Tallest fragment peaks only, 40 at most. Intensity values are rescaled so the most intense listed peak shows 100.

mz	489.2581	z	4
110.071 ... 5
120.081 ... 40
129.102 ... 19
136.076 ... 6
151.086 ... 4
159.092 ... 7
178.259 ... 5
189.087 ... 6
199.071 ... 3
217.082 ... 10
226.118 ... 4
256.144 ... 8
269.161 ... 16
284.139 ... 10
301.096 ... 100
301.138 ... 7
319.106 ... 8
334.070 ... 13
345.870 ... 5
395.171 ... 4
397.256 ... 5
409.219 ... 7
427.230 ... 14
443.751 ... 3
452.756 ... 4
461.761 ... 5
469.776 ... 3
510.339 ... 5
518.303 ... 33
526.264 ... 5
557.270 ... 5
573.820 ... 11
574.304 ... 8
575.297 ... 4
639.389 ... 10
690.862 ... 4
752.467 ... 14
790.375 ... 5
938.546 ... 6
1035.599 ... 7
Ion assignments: y2 +HL at 269.16, y3 +K at 397.26, y4 +I at 510.34, y6 +LE at 752.47, y7 +W at 938.55, y7^2 at 469.78, y8 +P at 1035.60, y8^2 at 518.30, y8^3 at 345.87, y11^2 +SEE at 690.86, b4 at 427.23, b5 +F at 574.30, b7 +SE at 790.38, y9-H2O^2 at 573.82, b2-NH3 at 226.12, b4-H2O at 409.22, b5-NH3 at 557.27, int SE-CO at 189.09, int SE-H2O at 199.07, int SE at 217.08, int PW-CO at 256.14, int PW at 284.14, int EPWL at 526.26, imm. H at 110.07, imm. F at 120.08, imm. W at 159.09
Suggested sequence: KNPSFSEEPWLEIKHL, firm, 99%
Formula: C91H136N22O26 | Error: +1.9 ppm | Share of listed intensity explained: 56% | Protein: Nesprin-2 (SYNE2, Q8WXH0) | Position in protein: 2214-2229 | Order not fixed by the main ion series: K1-S4, S6-E7, L11-E12, H15-L16

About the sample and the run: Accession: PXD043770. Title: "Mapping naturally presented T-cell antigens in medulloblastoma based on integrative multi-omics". The sample analysed here came from Homo sapiens. Tissue lysed in CHAPS buffer; HLA-I (W6/32) and HLA-II (Tü39/L243) immunoaffinity purification, TFA elution, ultrafiltration; some ZipTip C18 desalted, others direct injection; label-free DDA on Orbitrap Fusion Lumos. Sample conditions: material: brain tumor tissue; clinical group: medulloblastoma; extract: HLA class II immunoprecipitation (Tü39 and L243). No protease digestion was performed before the peptides were measured. Instrument: Orbitrap Fusion Lumos; fragmentation: HCD.